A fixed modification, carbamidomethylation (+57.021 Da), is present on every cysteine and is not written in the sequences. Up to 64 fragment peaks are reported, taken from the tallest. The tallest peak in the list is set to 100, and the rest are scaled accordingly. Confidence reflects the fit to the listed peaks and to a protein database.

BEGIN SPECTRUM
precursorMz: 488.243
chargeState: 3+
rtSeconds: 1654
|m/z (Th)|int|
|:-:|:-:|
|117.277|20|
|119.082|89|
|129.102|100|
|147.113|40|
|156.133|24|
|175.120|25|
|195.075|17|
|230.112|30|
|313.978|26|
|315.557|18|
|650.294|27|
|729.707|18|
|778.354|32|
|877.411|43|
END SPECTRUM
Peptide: TQPMKVQVECSR (0.90)
Modified residues: only the fixed ones; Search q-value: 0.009; Source protein: Collagen alpha-1(XII) chain (COL12A1, Q99715); Precursor neutral mass: 1461.707 Da
Peak assignments: y7 at 877.411, y6 at 778.354, b2 at 230.112, y5 at 650.294, y1 at 175.120

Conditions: Derived from Homo sapiens. Conditions of this sample: run type: fraction series; material: kidney cortex biopsy, pooled; fraction: gel slice 03. Protein digestion was performed with trypsin. The instrument used was Q Exactive HF.